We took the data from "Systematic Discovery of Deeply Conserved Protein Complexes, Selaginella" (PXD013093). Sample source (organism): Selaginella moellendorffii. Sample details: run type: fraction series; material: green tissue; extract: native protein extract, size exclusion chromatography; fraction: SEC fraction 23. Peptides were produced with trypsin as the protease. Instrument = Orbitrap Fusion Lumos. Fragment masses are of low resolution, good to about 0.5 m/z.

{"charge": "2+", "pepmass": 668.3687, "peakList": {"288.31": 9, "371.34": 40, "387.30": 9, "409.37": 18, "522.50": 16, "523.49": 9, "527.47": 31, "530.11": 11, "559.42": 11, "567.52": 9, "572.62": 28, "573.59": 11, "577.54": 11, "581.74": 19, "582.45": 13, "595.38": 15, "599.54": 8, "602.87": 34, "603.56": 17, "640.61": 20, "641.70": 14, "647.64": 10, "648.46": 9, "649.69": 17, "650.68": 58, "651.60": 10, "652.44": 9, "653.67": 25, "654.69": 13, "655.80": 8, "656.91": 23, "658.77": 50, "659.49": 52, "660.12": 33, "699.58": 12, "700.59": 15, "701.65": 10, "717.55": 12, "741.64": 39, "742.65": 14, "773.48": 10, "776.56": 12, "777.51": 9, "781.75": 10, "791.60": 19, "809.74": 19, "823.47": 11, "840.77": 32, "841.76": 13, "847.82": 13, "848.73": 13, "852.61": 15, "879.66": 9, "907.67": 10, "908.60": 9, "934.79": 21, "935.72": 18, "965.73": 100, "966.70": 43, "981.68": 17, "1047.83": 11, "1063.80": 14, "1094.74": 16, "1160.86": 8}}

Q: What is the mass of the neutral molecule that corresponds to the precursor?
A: It comes to 1334.723 Da, via (m/z − 1.00728) × 2.

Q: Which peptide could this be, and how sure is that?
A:
- SSTGYVTLRPAAL (99%)

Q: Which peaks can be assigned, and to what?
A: 965.73 b9, 659.49 precursor-H2O 2+, 966.70 b9 isotope, 371.34 y4, 741.64 y7, 840.77 y8, 527.47 y5, 640.61 y6, 791.60 b8-H2O, 809.74 b8, 581.74 y11 2+, 595.38 b6, 742.65 y7 isotope, 841.76 y8 isotope

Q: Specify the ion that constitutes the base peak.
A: m/z 965.73 represents b9, namely the first 9 residues (SSTGYVTLR), charge 1+.